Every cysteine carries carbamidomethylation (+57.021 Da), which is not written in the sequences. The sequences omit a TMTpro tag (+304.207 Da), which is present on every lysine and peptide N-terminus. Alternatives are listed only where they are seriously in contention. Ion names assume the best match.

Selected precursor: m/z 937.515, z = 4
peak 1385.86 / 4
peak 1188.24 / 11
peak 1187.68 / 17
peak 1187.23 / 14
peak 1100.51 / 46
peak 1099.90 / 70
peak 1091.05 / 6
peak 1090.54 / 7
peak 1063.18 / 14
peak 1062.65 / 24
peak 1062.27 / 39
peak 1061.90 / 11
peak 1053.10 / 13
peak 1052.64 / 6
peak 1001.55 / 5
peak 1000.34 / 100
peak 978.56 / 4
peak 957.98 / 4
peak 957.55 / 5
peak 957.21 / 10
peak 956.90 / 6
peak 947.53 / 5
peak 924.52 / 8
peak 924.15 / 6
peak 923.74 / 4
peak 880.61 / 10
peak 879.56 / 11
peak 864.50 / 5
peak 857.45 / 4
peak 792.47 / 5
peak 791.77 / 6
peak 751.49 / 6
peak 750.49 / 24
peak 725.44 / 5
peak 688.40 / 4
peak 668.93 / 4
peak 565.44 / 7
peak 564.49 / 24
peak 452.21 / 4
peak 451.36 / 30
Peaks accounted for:
y1 451.36
y2 564.49
y3 750.49
y4 879.56
y5 978.56
b9++ 668.93
b13++ 947.53
b18++ 1187.23
b23+++ 957.21
b24+++ 1000.34
b25+++ 1062.27
b26+++ 1099.90
y6-NH3 1090.54
b16-H2O++ or b16-NH3++ 1100.51
y1 isotope 452.21
y2 isotope 565.44
y3 isotope 751.49
Rank 1: EVPLDHEVLLQCRPPEGVPVAEVEWLK [probable, 90%]
Modifications: only the fixed ones
Molecular formula: C158[13C]14H274N38[15N]4O48S
Calculated mass: 3746.0362 Da
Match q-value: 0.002
Measured neutral mass: 3746.031 Da

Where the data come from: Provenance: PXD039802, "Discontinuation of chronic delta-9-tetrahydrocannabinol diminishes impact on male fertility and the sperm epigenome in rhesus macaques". The sample comes from Macaca mulatta. The sample: run type: fraction series; material: seminal fluid; mixed conditions: pre-THC, moderate THC, heavy THC and post-discontinuation samples plus pooled reference. Digestion was done with trypsin. The measurements were made on Orbitrap Fusion. Low-resolution MS/MS; allow 0.5 m/z on fragment masses.